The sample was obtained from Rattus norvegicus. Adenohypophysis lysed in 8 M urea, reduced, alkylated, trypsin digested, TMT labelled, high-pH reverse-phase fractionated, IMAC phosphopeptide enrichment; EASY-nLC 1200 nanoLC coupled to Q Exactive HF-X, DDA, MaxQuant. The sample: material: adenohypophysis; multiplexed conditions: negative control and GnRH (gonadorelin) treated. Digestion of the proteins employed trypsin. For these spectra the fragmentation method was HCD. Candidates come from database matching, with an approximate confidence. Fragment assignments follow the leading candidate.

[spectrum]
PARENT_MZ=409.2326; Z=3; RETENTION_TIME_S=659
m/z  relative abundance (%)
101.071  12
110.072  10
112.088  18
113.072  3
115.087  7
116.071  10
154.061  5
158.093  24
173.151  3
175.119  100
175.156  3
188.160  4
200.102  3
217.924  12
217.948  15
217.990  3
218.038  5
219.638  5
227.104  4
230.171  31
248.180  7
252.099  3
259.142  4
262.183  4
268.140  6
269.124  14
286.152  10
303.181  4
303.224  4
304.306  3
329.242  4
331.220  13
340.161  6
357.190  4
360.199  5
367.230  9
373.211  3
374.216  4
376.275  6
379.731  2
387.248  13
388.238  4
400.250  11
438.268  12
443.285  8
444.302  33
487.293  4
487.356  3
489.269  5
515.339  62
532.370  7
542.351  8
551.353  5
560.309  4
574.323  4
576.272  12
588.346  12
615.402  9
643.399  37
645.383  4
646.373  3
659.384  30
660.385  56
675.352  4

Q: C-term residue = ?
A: Arginine, written R.

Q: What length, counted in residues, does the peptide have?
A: It has 9 residues.

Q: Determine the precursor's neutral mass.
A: Subtract 1.00728 from the m/z and multiply the result by 3: 1224.676 Da.

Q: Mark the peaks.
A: y1 +R 175.119, y2 +Q 303.181, y3 +G 360.199, y5 +SE 576.272, y6 +V 675.352, b1 +(tmt)-H 367.230, b2 +A 438.268, b2^2 219.638, b3 +L 551.353, y1-NH3 158.093, y2-NH3 286.152, imm. Q 101.071, imm. H 110.072, imm. R-NH3 112.088, intact tag 230.171

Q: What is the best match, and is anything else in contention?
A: (tmt)-HALVSEGQR 0.98